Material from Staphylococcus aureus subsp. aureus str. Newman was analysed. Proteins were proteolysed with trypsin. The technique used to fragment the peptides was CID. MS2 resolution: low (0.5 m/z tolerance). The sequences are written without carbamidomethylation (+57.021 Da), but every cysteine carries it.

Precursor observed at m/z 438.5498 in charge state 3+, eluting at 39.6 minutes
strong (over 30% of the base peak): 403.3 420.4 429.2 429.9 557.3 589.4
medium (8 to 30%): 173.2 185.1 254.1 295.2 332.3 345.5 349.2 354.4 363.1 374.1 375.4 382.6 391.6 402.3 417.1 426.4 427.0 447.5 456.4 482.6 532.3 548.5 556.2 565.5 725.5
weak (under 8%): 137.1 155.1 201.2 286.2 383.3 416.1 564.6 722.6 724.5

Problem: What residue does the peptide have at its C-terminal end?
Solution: Arginine, symbol R.

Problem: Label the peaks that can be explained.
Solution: 185.1 is y1, 332.3 is y2, 403.3 is y3, 532.3 is y4, 589.4 is y5, 295.2 is y5++, 417.1 is y7++, 557.3 is y9++, 201.2 is b2, 725.5 is b6, 363.1 is b6++, 456.4 is b8++, 565.5 is b10++, 286.2 is y5-H2O++, 548.5 is y9-H2O++, 349.2 is b3-H2O, 354.4 is b6-H2O++, 447.5 is b8-H2O++, 173.2 is a2

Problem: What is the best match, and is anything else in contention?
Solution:
  SIR(+10.01)DNEGEAFR(+10.01), probability 99%

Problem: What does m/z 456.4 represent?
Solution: What appears at m/z 456.4 is b8++, namely the first 8 residues (SIRDNEGE), charge 2+.